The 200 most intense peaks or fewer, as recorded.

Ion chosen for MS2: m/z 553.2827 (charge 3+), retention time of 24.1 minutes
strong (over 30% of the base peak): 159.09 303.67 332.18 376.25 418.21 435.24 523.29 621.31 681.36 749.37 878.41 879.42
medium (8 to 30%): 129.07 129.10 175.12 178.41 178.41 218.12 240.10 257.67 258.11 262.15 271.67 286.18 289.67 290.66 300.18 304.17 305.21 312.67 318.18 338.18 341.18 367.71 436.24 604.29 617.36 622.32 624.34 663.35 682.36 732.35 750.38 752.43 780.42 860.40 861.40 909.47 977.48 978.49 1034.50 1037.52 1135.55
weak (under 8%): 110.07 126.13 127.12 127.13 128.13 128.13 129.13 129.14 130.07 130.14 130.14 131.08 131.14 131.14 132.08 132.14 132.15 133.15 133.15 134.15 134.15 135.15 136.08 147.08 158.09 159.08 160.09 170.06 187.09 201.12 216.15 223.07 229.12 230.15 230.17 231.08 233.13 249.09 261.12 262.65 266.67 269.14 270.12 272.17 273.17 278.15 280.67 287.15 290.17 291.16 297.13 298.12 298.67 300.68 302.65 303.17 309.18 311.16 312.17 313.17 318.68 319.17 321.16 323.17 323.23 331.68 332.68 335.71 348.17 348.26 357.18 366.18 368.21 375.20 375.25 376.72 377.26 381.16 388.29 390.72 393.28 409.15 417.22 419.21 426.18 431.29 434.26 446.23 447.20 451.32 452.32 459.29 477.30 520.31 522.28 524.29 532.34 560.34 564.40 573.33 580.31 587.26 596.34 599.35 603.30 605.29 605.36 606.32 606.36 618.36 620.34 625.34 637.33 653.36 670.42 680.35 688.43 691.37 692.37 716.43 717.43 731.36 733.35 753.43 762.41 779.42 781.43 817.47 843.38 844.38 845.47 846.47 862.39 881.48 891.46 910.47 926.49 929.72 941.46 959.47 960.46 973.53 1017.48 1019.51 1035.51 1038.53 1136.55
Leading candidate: (+304.21)-AM(+15.99)TGVEQWPYR
Reliability: very high, 99%
Other candidates: none found
Modified residues: a TMTpro tag on the N-terminus and oxidation on M2
Chemical formula: C68[13C]7H113N17[15N]2O21S
Precursor error: +0.5 ppm
Share of listed intensity explained: 69%
Protein: T-complex protein 1 subunit gamma (CCT3, P49368)
Position in protein: 428-438
Taxon: Homo sapiens
Precursor neutral mass: 1656.826 Da
Fragment ions:
* 126.13 = reporter ion
* 127.12 = reporter ion
* 127.13 = reporter ion
* 128.13 = reporter ion
* 128.13 = reporter ion
* 129.13 = reporter ion
* 129.14 = reporter ion
* 130.14 = reporter ion
* 130.14 = reporter ion
* 131.08 = int(TG-CO)
* 131.14 = reporter ion
* 131.14 = reporter ion
* 132.14 = reporter ion
* 132.15 = reporter ion
* 133.15 = reporter ion
* 133.15 = reporter ion
* 134.15 = reporter ion
* 134.15 = reporter ion
* 135.15 = reporter ion
* 136.08 = imm. Y
* 158.09 = y1-NH3
* 159.08 = int(TG)
* 159.09 = imm. W
* 160.09 = imm. W isotope
* 175.12 = y1
* 201.12 = int(VE-CO)
* 218.12 = y3^2
* 229.12 = int(VE)
* 231.08 = int(M(+15.99)T-H2O)
* 233.13 = int(PY-CO)
* 240.10 = int(EQ-H2O)
* 249.09 = int(M(+15.99)T)
* 258.11 = int(EQ)
* 261.12 = int(PY)
* 302.65 = y4-NH3^2
* 305.21 = intact tag
* 311.16 = y4^2
* 321.16 = y2-NH3
* 338.18 = y2
* 348.26 = a1
* 357.18 = int(VEQ)
* 376.25 = b1
* 377.26 = b1 isotope
* 417.22 = y3-H2O
* 418.21 = y3-NH3
* 419.21 = y3-NH3 isotope
* 435.24 = y3
* 436.24 = y3 isotope
* 447.20 = int(WPY)
* 459.29 = b2-CH4SO
* 523.29 = b2
* 524.29 = b2 isotope
* 560.34 = b3-CH4SO
* 596.34 = a3
* 603.30 = y4-H2O
* 604.29 = y4-NH3
* 605.29 = y4-NH3 isotope
* 606.32 = b3-H2O
* 617.36 = b4-CH4SO
* 618.36 = b4-CH4SO isotope
* 621.31 = y4
* 622.32 = y4 isotope
* 624.34 = b3
* 625.34 = b3 isotope
* 653.36 = a4
* 663.35 = b4-H2O
* 681.36 = b4
* 682.36 = b4 isotope
* 716.43 = b5-CH4SO
* 717.43 = b5-CH4SO isotope
* 732.35 = y5-NH3
* 733.35 = y5-NH3 isotope
* 749.37 = y5
* 750.38 = y5 isotope
* 752.43 = a5
* 753.43 = a5 isotope
* 762.41 = b5-H2O
* 780.42 = b5
* 781.43 = b5 isotope
* 845.47 = b6-CH4SO
* 846.47 = b6-CH4SO isotope
* 860.40 = y6-H2O
* 878.41 = y6
* 879.42 = y6 isotope
* 881.48 = a6
* 891.46 = b6-H2O
* 909.47 = b6
* 910.47 = b6 isotope
* 959.47 = y7-H2O
* 960.46 = y7-NH3
* 973.53 = b7-CH4SO
* 977.48 = y7
* 978.49 = y7 isotope
* 1017.48 = y8-NH3
* 1019.51 = b7-H2O
* 1034.50 = y8
* 1035.51 = y8 isotope
* 1037.52 = b7
* 1038.53 = b7 isotope
* 1135.55 = y9
* 1136.55 = y9 isotope

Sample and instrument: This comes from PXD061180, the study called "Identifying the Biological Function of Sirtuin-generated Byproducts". The sample comes from Homo sapiens. Conditions of this sample: strain: HCT116; material: cell lysate; extract: soluble fraction after 48-58 °C heat gradient; multiplexed treatments: water control, O-acetyl-ADP-ribose, ADP-ribose, nicotinamide, NAD, AMP (1 mM each). Digestion: trypsin. Acquisition details: instrument Orbitrap Fusion Lumos, fragmentation HCD.